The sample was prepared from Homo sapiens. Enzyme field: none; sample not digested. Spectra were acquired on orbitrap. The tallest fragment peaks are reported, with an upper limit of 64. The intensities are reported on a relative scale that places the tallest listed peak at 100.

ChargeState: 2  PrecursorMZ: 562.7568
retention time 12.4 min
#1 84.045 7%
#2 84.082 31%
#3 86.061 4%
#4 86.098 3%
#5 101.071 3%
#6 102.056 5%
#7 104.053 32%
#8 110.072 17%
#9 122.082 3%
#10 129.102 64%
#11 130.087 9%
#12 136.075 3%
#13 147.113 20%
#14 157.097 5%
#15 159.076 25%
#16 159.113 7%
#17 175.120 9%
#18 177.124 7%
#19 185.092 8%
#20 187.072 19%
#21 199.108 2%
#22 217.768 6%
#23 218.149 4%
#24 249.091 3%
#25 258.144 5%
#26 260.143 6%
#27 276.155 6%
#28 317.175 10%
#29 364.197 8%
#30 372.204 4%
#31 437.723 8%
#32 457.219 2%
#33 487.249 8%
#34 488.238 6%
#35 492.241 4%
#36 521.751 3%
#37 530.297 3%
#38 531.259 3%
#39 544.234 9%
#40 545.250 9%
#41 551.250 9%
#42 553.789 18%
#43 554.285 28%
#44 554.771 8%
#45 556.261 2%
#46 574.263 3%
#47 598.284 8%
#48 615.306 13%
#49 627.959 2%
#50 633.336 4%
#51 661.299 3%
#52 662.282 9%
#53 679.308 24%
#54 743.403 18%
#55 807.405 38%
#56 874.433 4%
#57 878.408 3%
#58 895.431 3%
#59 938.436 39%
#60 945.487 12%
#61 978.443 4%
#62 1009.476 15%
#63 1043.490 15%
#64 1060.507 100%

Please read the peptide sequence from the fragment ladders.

The precursor at m/z 562.7568 with charge 2+ has a neutral mass of 1123.499 Da.

y series (read from the C-terminus; start 19.018, water plus a proton):
y1 147.113: +128.095 = K
y2 276.155: +129.042 = E
y4 551.250: +275.095 = a gap that may be M(+15.99) + Q (this step gives no order)
y5 679.308: +128.058 = Q
y6 807.405: +128.097 = K
y7 938.436: +131.031 = M
y8 1009.476: +71.040 = A
Delta mass, final y ion to intact peptide (MH+): 115.03 = D

b series, read from the N-terminus, beginning at a proton (1.007):
b? 187.072: +186.065 = a gap that may be W, or A + D, or E + G (this step gives no order)
b? 574.263: +387.191 = a gap, left open

Combined: DAMKQ[275.095 Da]EK. These steps give only the mass of each gap.

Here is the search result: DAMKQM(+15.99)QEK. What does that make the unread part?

The gap of 275.095 is M(+15.99)Q, calculated 275.094.
Total: 1123.500 Da calculated, 1123.499 Da from the precursor.

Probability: 99%
Fragment ions: 147.11 -> y1+, 276.16 -> y2+, 551.25 -> y4+, 679.31 -> y5+, 807.41 -> y6+, 938.44 -> y7+, 1009.48 -> y8+, 187.07 -> b2+, 574.26 -> b5+, 129.10 -> y1-H2O+, 130.09 -> y1-NH3+, 258.14 -> y2-H2O+, 487.25 -> y4-CH4SO+, 615.31 -> y5-CH4SO+, 661.30 -> y5-H2O+, 662.28 -> y5-NH3+, 743.40 -> y6-CH4SO+, 945.49 -> y8-CH4SO+, 556.26 -> b5-H2O+, 159.08 -> a2+, 84.05 -> imm E-H2O, 84.08 -> imm K-NH3, 101.07 -> imm Q, 102.06 -> imm E, 104.05 -> imm M